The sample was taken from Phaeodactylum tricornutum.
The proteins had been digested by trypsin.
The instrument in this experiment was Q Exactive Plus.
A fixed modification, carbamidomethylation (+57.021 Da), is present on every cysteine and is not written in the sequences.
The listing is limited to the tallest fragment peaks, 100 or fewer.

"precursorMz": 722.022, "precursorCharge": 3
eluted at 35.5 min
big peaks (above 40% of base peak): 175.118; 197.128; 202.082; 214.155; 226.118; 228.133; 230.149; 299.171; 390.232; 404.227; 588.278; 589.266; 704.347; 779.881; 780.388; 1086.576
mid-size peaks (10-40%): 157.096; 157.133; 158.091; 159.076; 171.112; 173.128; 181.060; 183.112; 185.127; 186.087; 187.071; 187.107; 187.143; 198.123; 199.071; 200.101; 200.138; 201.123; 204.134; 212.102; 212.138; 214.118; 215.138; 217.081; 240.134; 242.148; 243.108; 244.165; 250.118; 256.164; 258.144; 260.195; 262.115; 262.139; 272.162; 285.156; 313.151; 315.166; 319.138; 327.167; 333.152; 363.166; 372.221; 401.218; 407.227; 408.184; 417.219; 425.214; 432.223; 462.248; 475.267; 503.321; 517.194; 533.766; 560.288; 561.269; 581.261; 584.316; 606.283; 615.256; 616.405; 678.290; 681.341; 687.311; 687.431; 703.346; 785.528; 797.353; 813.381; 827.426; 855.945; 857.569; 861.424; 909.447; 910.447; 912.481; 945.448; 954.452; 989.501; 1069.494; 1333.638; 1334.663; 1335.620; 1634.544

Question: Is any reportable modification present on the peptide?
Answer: No, nothing to report.

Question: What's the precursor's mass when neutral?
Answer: Mass (neutral) 2163.044 Da, computed as (m/z − 1.00728) × 3.

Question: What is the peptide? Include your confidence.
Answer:
1. QLSNYPQSEEDDAALIKDK (prob. 99%)

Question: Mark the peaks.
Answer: 262.139 (y2+); 390.232 (y3+); 503.321 (y4+); 616.405 (y5+); 687.431 (y6+); 1333.638 (y12+); 779.881 (y14++); 861.424 (y15++); 242.148 (b2+); 606.283 (b5+); 703.346 (b6+); 372.221 (y3-H2O+); 187.107 (y3-NH3++); 909.447 (y16-H2O++); 425.214 (b4-H2O+); 588.278 (b5-H2O+); 589.266 (b5-NH3+); 813.381 (b7-H2O+); 214.155 (a2+); 256.164 (internal-AAL); 313.151 (internal-PQS); 315.166 (internal-LSN); 780.388 (y14++ isotope)